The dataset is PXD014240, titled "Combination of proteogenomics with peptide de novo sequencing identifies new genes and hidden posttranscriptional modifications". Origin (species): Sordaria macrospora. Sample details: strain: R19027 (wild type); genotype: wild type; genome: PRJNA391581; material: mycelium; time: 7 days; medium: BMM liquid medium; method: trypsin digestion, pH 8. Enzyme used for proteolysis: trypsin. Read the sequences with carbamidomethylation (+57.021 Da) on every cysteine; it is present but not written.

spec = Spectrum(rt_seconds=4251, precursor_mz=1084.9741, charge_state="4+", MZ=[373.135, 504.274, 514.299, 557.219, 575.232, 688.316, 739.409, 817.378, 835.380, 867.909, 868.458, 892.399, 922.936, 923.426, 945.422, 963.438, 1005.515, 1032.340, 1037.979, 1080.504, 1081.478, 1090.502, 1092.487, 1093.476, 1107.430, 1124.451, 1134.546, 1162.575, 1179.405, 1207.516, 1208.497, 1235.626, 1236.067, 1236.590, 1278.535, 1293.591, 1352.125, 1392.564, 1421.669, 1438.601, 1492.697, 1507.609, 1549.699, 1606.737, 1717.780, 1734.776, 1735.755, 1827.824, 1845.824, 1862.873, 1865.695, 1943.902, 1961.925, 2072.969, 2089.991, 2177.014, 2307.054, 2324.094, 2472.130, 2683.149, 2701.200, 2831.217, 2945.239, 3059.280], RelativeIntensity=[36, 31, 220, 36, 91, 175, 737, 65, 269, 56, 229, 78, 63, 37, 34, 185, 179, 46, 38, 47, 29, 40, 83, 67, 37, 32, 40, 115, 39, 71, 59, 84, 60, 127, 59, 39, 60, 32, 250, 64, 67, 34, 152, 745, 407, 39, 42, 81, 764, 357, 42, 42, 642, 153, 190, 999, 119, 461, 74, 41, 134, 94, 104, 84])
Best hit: DDTKDLFGAEDANDEDDFFSQVQQGGAGETEHEPQPLER
Confidence in the match: near certain
Close rivals: none in contention
Mass error: +1.9 ppm; Matched intensity: 89%; Backbone bonds with an ion: 29 of 38; From protein: Protein transport protein sec16 (SMACR_02664, A0A8S9A4I7); Protein's organism: Sordaria macrospora; Stretches of unproven order: D1-D5, G28-E29, P34-Q35, P36-R39
Ion assignments:
mz,ion
2177.014,y20
1845.824,y17-NH3
1606.737,y15
739.409,y6
1961.925,y18
2324.094,y21
1717.780,y16-NH3
1862.873,y17
835.380,b7
1421.669,y12
868.458,y7
514.299,y4
2089.991,y19
963.438,b9
1005.515,y8
688.316,b6
2072.969,y19-NH3
1549.699,y14
2701.200,y24
2307.054,y21-NH3
2945.239,y26
575.232,b5
1235.626,y10
3059.280,y27
1092.487,b10
892.399,b8
1207.516,b11
1492.697,y13
817.378,b7-H2O
922.936,y17-H2O 2+
1236.067,y22 2+
1278.535,b12
867.909,y16 2+
1080.504,y20-NH3 2+
1943.902,y18-H2O
2683.149,y24-H2O
1134.546,y9
1734.776,y16
1293.591,y23 2+
923.426,y17-NH3 2+
557.219,b5-H2O
373.135,internal-GAED
945.422,b9-H2O
1507.609,b14
1124.451,b20 2+
1392.564,b13